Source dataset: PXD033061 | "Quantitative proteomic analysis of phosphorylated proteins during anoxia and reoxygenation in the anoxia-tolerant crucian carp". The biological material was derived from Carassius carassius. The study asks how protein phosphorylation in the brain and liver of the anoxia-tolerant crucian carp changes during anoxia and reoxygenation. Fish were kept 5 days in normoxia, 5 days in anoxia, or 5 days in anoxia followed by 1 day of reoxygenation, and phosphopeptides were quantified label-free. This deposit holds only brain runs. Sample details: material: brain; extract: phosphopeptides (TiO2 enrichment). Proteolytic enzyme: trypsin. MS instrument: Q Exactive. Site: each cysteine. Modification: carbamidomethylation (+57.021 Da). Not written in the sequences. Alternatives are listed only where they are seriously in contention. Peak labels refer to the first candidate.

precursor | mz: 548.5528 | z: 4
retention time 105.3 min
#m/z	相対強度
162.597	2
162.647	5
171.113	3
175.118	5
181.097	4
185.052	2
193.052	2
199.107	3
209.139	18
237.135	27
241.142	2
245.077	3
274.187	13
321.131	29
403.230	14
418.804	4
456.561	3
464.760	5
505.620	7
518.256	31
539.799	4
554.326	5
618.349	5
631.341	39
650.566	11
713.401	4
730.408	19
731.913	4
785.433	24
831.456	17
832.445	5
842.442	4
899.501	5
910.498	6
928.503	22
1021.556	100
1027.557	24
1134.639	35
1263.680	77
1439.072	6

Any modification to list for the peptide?
No modifications to list.

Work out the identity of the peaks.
[(175.118, "y1"), (274.187, "y2"), (403.230, "y3"), (518.256, "y4"), (631.341, "y5"), (730.408, "y6"), (831.456, "y7"), (928.503, "y8"), (464.760, "y8^2"), (1027.557, "y18^2"), (237.135, "b2"), (1021.556, "b9"), (1134.639, "b10"), (1263.680, "b11"), (910.498, "y8-H2O"), (842.442, "y15-H2O^2"), (209.139, "a2"), (171.113, "int. AV"), (181.097, "int. PT-H2O"), (199.107, "int. PT"), (245.077, "int. DE")]

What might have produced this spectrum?
HVPRAVFVDLEPTVIDEVR
Probability correct: 99%
Competing matches: none found

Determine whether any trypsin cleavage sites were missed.
Yes, 1; the enzyme did not cut after R4.

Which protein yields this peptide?
Tubulin alpha chain (LOC113050930, A0A6P6KDU5, Carassius auratus), residues 61 to 79; number of other genes with the same peptide: 10.